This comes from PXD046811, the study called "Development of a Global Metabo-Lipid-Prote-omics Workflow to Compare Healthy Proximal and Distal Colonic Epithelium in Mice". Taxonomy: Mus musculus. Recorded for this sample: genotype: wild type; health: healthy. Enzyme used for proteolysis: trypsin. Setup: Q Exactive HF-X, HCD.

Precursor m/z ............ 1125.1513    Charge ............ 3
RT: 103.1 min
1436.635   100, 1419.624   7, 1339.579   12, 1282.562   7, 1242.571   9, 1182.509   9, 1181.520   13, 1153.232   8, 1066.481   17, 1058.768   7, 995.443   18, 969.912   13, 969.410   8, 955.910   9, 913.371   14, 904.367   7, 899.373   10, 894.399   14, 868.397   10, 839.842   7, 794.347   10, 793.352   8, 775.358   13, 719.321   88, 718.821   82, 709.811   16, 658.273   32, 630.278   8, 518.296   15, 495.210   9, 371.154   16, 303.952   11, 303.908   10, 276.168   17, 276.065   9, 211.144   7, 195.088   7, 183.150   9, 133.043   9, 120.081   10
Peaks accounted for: 276.17: y2 +TR, 518.30: y4 +LE, 793.35: y6 +C[Carbamidomethyl]D, 894.40: y7 +T, 995.44: y8 +T, 1066.48: y9 +A, 1181.52: y10 +D, 1282.56: y11 +T, 1339.58: y12 +G, 1436.64: y13 +P, 718.82: y13 2+, 775.36: y14 2+ +L, 195.09: b2 +GH, 495.21: b4 +WN, 658.27: b5 +Y, 1242.57: b10, 969.41: b15 2+, 709.81: y13-H2O 2+, 904.37: b14-NH3 2+, 630.28: a5, 183.15: PL-CO internal, 211.14: PL internal, 276.07: C[Carbamidomethyl]D internal, 371.15: PGTD internal, 120.08: F immonium, 133.04: C(cam) immonium, 719.32: y13 2+ isotope, 969.91: b15 2+ isotope
Candidate peptides: {"GHWNYPLC[Carbamidomethyl]TLC[Carbamidomethyl]DC[Carbamidomethyl]FLPGTDATTC[Carbamidomethyl]DLETR": "99%"}
PTMs: carbamidomethylation on C8, carbamidomethylation on C11, carbamidomethylation on C13 and carbamidomethylation on C23
Theoretical neutral mass: 3372.4308 Da
Precursor error: +0.4 ppm
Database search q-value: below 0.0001
Observed mass: 3372.432 Da